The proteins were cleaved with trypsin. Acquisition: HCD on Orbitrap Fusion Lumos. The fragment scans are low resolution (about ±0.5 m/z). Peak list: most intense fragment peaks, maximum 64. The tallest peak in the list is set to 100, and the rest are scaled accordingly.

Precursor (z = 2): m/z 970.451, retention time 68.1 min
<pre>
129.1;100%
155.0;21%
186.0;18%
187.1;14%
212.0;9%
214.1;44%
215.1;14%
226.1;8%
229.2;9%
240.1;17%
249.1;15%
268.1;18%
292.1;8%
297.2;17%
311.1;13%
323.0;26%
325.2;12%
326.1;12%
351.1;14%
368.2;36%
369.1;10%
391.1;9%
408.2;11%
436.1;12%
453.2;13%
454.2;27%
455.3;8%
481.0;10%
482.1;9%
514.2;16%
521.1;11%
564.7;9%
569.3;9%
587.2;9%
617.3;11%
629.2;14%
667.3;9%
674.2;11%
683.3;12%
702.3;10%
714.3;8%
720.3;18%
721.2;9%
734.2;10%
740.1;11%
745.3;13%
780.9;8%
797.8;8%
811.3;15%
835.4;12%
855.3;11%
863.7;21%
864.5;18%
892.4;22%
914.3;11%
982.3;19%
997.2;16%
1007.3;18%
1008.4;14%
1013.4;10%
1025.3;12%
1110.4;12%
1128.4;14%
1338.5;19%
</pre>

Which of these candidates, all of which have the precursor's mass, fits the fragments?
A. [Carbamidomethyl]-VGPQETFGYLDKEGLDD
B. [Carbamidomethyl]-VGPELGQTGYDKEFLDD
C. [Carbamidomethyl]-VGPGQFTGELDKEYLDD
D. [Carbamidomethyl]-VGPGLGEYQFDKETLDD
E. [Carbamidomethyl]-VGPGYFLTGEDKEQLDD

Candidate D.

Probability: 0.90
Fragment matches:
129.1,a1
214.1,b2
368.2,b4
892.4,y16++
982.3,y8
720.3,y6
249.1,y2
453.2,a5
311.1,b3
1110.4,y9
835.4,y7
369.1,b4 isotope
667.3,b7
721.2,y6 isotope